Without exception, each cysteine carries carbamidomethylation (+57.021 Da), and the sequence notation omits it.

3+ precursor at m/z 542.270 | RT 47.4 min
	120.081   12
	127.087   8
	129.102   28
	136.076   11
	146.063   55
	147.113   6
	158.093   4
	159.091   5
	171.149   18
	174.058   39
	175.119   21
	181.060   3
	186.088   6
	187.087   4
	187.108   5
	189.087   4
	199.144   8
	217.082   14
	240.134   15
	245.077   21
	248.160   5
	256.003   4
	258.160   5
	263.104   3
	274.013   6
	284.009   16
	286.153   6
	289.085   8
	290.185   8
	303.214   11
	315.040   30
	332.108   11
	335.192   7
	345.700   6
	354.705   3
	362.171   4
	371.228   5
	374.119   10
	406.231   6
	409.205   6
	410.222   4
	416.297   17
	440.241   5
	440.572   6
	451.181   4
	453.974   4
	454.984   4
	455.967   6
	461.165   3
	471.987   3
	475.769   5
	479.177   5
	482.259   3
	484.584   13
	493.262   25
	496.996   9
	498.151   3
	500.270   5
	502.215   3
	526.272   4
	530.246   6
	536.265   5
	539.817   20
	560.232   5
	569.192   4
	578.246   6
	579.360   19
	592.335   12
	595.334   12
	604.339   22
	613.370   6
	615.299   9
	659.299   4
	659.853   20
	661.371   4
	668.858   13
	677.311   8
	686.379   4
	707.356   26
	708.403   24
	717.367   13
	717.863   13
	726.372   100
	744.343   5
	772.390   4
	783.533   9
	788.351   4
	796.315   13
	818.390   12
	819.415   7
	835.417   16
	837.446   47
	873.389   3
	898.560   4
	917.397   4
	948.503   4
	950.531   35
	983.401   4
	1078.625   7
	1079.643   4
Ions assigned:
| m/z | ion |
|---|---|
| 136.076 | imm. Y |
| 146.063 | a1 |
| 158.093 | y1-NH3 |
| 174.058 | b1 |
| 175.119 | y1 |
| 217.082 | int(DE-CO) |
| 245.077 | int(DE) |
| 289.085 | b2 |
| 290.185 | y4++ |
| 303.214 | y2 |
| 345.700 | y5-H2O++ |
| 354.705 | y5++ |
| 371.228 | int(EKI) |
| 374.119 | int(DEE) |
| 410.222 | y6-H2O++ |
| 416.297 | y3 |
| 475.769 | y7++ |
| 484.584 | y11+++ |
| 500.270 | int(EEKI) |
| 502.215 | int(DEEK) |
| 536.265 | p-H2O+++ |
| 539.817 | y8++ |
| 579.360 | y4 |
| 595.334 | y9-H2O++ |
| 604.339 | y9++ |
| 659.853 | y10-H2O++ |
| 668.858 | y10++ |
| 708.403 | y5 |
| 717.367 | y11-H2O++ |
| 717.863 | y11-NH3++ |
| 726.372 | y11++ |
| 788.351 | b6 |
| 837.446 | y6 |
| 917.397 | b7 |
| 950.531 | y7 |
| 1078.625 | y8 |
Potential peptides:
#1 [Acetyl]-MDEEKIEEYLKR (99%)
Share of listed intensity explained: 56% | Bonds covered: 11 of 11 | Protein's organism: Homo sapiens | Neutral mass: 1623.788 Da | Stretches of unproven order: none

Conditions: This one is from Homo sapiens. Spectra were acquired by HCD fragmentation.